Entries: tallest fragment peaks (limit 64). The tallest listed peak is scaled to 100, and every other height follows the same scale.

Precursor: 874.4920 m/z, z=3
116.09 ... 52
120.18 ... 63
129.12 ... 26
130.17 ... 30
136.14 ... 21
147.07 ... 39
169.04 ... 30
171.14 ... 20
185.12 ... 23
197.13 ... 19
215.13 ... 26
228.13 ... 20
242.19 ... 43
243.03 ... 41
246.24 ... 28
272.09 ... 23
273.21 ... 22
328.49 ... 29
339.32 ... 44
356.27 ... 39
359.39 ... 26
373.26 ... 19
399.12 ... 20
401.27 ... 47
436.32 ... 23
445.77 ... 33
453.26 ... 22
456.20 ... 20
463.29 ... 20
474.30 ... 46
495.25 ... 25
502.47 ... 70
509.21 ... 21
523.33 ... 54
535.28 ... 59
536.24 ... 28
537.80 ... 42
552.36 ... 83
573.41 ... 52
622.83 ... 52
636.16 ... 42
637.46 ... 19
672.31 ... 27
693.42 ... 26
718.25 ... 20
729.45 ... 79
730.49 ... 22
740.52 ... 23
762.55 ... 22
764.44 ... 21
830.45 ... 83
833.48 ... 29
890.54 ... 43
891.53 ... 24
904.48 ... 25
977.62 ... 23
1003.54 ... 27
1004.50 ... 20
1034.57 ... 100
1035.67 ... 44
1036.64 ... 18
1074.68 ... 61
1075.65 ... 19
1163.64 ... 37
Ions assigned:
147.07  y1 +K
246.24  y2 +V
359.39  y3 +L
474.30  y4 +D
573.41  y5 +V
672.31  y6 +V
729.45  y7 +G
830.45  y8 +T
977.62  y9 +F
718.25  y14^2+
171.14  b2 +LG
242.19  b3 +A
356.27  b4 +N
453.26  b5 +P
552.36  b6 +V
762.55  b8 +PL
890.54  b9 +Q
1003.54  b10 +L
622.83  b13^2+ +AIG
129.12  y1-H2O
228.13  y2-H2O
436.32  b5-NH3
535.28  b6-NH3
1074.68  b11 or b22^2+
120.18  Imm-F
536.24  b6-NH3 13C
730.49  y7 13C
891.53  b9 13C
1004.50  b10 13C
Peptide: LGANPVPLQLAIGAEEAFTGVVDLVK [very strong, 99%]
Mods: none; Precursor mass error: +2.5 ppm; Explained intensity: 50%; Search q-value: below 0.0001; Measured neutral mass: 2620.454 Da

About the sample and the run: The peptides result from digestion with trypsin. The mass spectrometer used for acquisition was Orbitrap Fusion Lumos. Low-resolution MS/MS; allow 0.5 m/z on fragment masses.